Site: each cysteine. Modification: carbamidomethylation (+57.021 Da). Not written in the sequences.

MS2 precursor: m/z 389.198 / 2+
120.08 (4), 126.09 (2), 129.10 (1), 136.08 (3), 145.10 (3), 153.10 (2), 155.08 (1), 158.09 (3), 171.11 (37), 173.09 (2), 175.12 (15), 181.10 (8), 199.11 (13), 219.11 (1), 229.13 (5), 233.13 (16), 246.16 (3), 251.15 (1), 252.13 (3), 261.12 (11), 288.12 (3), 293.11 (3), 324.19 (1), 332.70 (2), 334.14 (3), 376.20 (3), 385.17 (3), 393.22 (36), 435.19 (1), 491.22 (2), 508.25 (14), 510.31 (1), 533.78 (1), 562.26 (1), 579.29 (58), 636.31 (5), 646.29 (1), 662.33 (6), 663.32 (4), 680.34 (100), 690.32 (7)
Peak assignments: y1 +R at 175.12, y2 +A at 246.16, y3 +F at 393.22, y4 +D at 508.25, y5 +A at 579.29, y6 +T at 680.34, b2 +PT at 199.11, b4 +AD at 385.17, y1-NH3 at 158.09, y2-NH3 at 229.13, y3-NH3 at 376.20, y4-NH3 at 491.22, y5-NH3 at 562.26, y6-H2O at 662.33, b2-H2O at 181.10, b3-H2O at 252.13, a2 at 171.11, int TA-CO at 145.10, int TA-H2O at 155.08, int TA at 173.09, int FA at 219.11, int TAD at 288.12, int ADF at 334.14, int TADF at 435.19, immonium F at 120.08
Putative peptide: PTADFAR
Certainty: 99%
Bonds covered: 6 of 6 | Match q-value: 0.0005 | Observed mass: 776.381 Da | Peptide ends: one end was not made by the enzyme | Order not shown by the fragments: none

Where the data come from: The sample was prepared from Dicentrarchus labrax. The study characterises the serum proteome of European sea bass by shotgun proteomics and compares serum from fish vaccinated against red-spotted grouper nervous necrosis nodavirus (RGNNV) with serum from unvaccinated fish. Conditions of this sample: material: blood serum. Proteolysis: trypsin. The mass spectrometer used for acquisition was Orbitrap Exploris 480.